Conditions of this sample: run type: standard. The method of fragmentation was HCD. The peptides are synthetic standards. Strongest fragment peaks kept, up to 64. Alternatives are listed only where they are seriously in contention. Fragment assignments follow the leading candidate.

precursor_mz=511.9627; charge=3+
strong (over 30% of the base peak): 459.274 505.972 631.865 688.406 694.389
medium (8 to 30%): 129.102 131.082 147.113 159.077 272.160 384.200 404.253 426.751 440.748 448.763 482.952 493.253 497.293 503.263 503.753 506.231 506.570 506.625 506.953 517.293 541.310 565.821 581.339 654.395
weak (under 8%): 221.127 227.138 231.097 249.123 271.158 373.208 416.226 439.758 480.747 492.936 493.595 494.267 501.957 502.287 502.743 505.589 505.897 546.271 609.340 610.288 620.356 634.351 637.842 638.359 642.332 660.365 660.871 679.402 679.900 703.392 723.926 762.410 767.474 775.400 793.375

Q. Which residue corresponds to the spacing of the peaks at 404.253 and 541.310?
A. Peak-to-peak difference 137.057; matches histidine (H), residue mass 137.059.

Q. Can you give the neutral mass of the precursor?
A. 1532.866 Da, obtained as 3 × (m/z − 1.00728).

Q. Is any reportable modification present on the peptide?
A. No modifications to list.

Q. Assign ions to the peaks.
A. y1 (147.113) | y4 (404.253) | y5 (541.310) | y5++ (271.158) | y6 (654.395) | y7 (767.474) | y8++ (448.763) | y9++ (517.293) | y10++ (581.339) | y11++ (631.865) | y12++ (688.406) | y12+++ (459.274) | y13++ (723.926) | y13+++ (482.952) | b2 (159.077) | b3 (272.160) | b4 (373.208) | b6 (638.359) | b7++ (384.200) | b8++ (440.748) | b9++ (497.293) | b10++ (565.821) | b11++ (609.340) | b12++ (637.842) | b13++ (694.389) | y1-H2O (129.102) | y8-H2O++ (439.758) | y12-H2O++ (679.402) | y12-NH3++ (679.900) | b6-H2O (620.356) | a2 (131.082)

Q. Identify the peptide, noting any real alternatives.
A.
  SALTKHEIIHSGIK	99%